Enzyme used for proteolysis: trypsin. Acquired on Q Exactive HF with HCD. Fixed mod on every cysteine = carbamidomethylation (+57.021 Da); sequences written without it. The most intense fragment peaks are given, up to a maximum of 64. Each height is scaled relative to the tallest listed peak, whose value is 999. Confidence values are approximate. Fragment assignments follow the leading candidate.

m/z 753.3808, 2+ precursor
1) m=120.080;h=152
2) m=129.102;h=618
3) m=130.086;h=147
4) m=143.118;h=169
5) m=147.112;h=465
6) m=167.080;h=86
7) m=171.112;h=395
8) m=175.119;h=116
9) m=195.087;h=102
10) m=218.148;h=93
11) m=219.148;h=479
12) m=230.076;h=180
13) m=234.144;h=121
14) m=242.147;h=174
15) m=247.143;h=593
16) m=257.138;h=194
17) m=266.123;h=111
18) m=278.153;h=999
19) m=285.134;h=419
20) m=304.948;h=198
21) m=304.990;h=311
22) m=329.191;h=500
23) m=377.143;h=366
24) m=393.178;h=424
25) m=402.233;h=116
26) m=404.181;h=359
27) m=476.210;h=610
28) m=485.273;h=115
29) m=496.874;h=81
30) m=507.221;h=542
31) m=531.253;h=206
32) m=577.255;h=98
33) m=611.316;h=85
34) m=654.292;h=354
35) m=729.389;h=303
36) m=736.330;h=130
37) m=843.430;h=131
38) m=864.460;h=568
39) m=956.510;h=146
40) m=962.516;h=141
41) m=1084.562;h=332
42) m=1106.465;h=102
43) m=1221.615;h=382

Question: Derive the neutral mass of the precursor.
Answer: With 1.00728 as the proton mass, (m/z − 1.00728) × 2 = 1504.747 Da.

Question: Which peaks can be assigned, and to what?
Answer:
175.119 → y1
729.389 → y6
843.430 → y7
956.510 → y8
1084.562 → y9
1221.615 → y10
611.316 → y10 2+
285.134 → b2
404.181 → b3-H2O
257.138 → a2
120.080 → Imm-F

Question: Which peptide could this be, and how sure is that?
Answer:
#1 HFHQLNPEVTQR, probability 99%

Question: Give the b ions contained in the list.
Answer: b2.

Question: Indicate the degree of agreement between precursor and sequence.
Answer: That is an error of -4.3 ppm, since the calculated m/z is 753.3840.

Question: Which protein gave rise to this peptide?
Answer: Polyamine-modulated factor 1 (Pmf1, Q9CPV5), residues 61 to 72.

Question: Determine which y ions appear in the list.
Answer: y1, y6, y7, y8, y9 and y10.